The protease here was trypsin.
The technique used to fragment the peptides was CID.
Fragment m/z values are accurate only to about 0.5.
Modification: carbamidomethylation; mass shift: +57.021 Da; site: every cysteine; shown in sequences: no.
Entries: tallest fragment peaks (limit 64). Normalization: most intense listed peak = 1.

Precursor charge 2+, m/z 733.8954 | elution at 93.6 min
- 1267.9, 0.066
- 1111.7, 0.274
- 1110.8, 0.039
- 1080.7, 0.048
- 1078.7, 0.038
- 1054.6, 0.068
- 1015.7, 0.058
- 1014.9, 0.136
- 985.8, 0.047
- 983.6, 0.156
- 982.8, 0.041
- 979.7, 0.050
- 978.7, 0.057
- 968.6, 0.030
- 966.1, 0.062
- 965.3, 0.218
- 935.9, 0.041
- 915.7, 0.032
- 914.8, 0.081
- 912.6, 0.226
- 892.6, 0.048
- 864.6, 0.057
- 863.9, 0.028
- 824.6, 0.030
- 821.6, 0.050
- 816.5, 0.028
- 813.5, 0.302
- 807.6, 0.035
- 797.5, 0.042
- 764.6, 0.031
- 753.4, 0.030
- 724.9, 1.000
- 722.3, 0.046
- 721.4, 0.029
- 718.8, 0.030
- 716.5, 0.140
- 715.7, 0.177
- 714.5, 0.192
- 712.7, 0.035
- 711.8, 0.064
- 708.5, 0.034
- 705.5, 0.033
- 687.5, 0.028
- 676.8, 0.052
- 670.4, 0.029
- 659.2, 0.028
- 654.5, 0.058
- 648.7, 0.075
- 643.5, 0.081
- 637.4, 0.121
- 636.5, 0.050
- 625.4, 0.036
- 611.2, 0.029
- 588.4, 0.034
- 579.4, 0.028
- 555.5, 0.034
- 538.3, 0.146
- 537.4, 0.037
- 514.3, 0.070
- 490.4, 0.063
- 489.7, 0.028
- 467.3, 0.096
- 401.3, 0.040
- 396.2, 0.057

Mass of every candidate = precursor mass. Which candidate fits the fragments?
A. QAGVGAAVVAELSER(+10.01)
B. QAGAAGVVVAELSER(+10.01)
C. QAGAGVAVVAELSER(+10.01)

A, peptide QAGVGAAVVAELSER(+10.01). Matching the b and y ions to the spectrum gives 14 for A, 11 for B and 12 for C.

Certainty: 99%
Marked peaks:
401.3  y3
514.3  y4
643.5  y5
714.5  y6
813.5  y7
912.6  y8
983.6  y9
1054.6  y10
1111.7  y11
1267.9  y13
555.5  b7
654.5  b8
824.6  b10
396.2  b5-NH3
467.3  b6-NH3
537.4  b7-H2O
538.3  b7-NH3
636.5  b8-H2O
637.4  b8-NH3
807.6  b10-NH3
724.9  precursor-H2O(2+)